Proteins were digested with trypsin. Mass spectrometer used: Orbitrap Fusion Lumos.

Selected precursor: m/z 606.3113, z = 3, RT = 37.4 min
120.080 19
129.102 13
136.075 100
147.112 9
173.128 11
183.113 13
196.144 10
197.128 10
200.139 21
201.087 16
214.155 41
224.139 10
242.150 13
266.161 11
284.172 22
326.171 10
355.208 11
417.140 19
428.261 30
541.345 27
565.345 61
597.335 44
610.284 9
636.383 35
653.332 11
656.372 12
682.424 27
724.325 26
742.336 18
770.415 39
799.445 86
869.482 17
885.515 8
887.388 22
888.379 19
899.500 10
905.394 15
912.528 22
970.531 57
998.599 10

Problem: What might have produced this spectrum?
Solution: QVAEEANYLYAPLAHK, 0.99

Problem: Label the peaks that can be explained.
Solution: 147.11 = y1 | 284.17 = y2 | 355.21 = y3 | 565.35 = y5 | 636.38 = y6 | 799.45 = y7 | 912.53 = y8 | 742.34 = b7 | 905.39 = b8 | 129.10 = y1-H2O | 266.16 = y2-H2O | 610.28 = b6-H2O | 724.33 = b7-H2O | 887.39 = b8-H2O | 888.38 = b8-NH3 | 200.14 = a2 | 201.09 = internal-AE | 136.08 = imm. Y

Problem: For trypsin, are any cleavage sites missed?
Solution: Zero.

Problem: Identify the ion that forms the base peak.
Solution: At m/z 136.075 the ion is imm. Y, which denotes the immonium ion of tyrosine.

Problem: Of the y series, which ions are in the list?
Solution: y1, y2, y3, y5, y6, y7 and y8.